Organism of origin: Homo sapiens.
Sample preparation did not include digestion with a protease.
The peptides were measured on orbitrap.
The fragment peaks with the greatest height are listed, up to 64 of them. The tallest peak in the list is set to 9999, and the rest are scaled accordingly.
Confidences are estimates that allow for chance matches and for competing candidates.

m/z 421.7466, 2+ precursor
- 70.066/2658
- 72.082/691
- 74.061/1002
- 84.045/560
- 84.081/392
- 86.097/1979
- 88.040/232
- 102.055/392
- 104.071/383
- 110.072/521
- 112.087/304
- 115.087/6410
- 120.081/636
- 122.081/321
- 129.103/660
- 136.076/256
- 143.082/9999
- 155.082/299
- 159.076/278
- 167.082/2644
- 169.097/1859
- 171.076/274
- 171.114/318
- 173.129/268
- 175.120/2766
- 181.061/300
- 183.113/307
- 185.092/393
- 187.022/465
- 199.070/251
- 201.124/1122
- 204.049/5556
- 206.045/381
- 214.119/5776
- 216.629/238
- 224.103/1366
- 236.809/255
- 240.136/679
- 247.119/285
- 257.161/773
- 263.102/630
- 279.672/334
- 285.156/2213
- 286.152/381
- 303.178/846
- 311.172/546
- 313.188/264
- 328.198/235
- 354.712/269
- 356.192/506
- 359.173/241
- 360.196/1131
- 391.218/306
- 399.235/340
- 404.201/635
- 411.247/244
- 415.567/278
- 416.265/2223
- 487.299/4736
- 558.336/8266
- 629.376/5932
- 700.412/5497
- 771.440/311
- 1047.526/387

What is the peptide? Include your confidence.
AAAAAALQR
How sure: very strong

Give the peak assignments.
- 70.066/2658 [none]
- 72.082/691 [none]
- 74.061/1002 [none]
- 84.045/560 [imm. Q-NH3]
- 84.081/392 [none]
- 86.097/1979 [imm. L/I]
- 88.040/232 [none]
- 102.055/392 [none]
- 104.071/383 [none]
- 110.072/521 [none]
- 112.087/304 [imm. R-NH3]
- 115.087/6410 [a2]
- 120.081/636 [none]
- 122.081/321 [none]
- 129.103/660 [none]
- 136.076/256 [none]
- 143.082/9999 [b2]
- 155.082/299 [none]
- 159.076/278 [none]
- 167.082/2644 [none]
- 169.097/1859 [none]
- 171.076/274 [none]
- 171.114/318 [none]
- 173.129/268 [none]
- 175.120/2766 [y1]
- 181.061/300 [none]
- 183.113/307 [none]
- 185.092/393 [none]
- 187.022/465 [none]
- 199.070/251 [none]
- 201.124/1122 [none]
- 204.049/5556 [none]
- 206.045/381 [none]
- 214.119/5776 [b3]
- 216.629/238 [none]
- 224.103/1366 [none]
- 236.809/255 [none]
- 240.136/679 [none]
- 247.119/285 [none]
- 257.161/773 [a4]
- 263.102/630 [none]
- 279.672/334 [y5++]
- 285.156/2213 [b4]
- 286.152/381 [y2-NH3]
- 303.178/846 [y2]
- 311.172/546 [none]
- 313.188/264 [internal-ALQ]
- 328.198/235 [a5]
- 354.712/269 [none]
- 356.192/506 [b5]
- 359.173/241 [none]
- 360.196/1131 [none]
- 391.218/306 [none]
- 399.235/340 [y3-NH3]
- 404.201/635 [none]
- 411.247/244 [none]
- 415.567/278 [none]
- 416.265/2223 [y3]
- 487.299/4736 [y4]
- 558.336/8266 [y5]
- 629.376/5932 [y6]
- 700.412/5497 [y7]
- 771.440/311 [y8]
- 1047.526/387 [none]

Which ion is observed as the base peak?
Identity of m/z 143.082: b2 - the first 2 residues (AA), charge 1+.

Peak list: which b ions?
b2, b3, b4 and b5.

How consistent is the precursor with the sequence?
The calculated m/z comes out at 421.7458, for an error of +2.0 ppm.

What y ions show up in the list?
y1, y2, y3, y4, y5, y6, y7 and y8.